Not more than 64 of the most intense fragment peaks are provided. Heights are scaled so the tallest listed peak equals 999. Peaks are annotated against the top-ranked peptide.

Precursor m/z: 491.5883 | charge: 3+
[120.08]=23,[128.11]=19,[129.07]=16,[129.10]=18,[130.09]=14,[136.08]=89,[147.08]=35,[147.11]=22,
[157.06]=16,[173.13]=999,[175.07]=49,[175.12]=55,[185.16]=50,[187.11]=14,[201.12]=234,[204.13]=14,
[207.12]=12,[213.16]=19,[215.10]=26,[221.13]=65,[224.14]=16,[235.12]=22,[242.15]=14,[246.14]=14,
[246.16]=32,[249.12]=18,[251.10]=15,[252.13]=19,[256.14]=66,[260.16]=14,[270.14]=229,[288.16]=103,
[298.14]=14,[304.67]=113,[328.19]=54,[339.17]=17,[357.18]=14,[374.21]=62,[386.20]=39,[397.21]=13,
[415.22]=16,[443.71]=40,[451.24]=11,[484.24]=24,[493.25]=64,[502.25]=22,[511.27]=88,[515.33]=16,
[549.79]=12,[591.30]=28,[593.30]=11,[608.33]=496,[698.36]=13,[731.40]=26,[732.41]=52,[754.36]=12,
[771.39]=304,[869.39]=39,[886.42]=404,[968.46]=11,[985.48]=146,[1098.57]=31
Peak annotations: 175.12 = y1, 246.16 = y2, 374.21 = y3, 511.27 = y4, 256.14 = y4²⁺, 608.33 = y5, 304.67 = y5²⁺, 771.39 = y6, 386.20 = y6²⁺, 886.42 = y7, 443.71 = y7²⁺, 985.48 = y8, 493.25 = y8²⁺, 1098.57 = y9, 549.79 = y9²⁺, 593.30 = y10²⁺, 201.12 = b2, 288.16 = b3, 591.30 = y5-NH3, 754.36 = y6-NH3, 869.39 = y7-NH3, 968.46 = y8-NH3, 484.24 = y8-H2O²⁺, 270.14 = b3-H2O, 357.18 = b4-H2O, 173.13 = a2, 260.16 = a3, 147.08 = internal-SS-CO, 157.06 = internal-SS-H2O, 175.07 = internal-SS, 185.16 = internal-LV-CO, 187.11 = internal-VD-CO, 207.12 = internal-PH-CO, 213.16 = internal-LV, 215.10 = internal-VD, 235.12 = internal-PH, 328.19 = internal-LVD, 415.22 = internal-SLVD, 136.08 = imm Y
Call: SLSSLVDYPHQAR (confidence 99%)
Modifications: none; Calculated mass: 1471.7419 Da; Error: +0.8 ppm; Bond coverage: 11 of 12; Precursor neutral mass: 1471.743 Da; Order not shown by the fragments: S1-L2

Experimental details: Organism of origin: Homo sapiens. Sample details: clinical group: histologically normal; time: adult; material: monocytes; extract: basic reversed-phase peptide fractionation; method: basic reversed-phase fractionation, LTQ Orbitrap Elite; fraction: 14. Peptides were fragmented with HCD.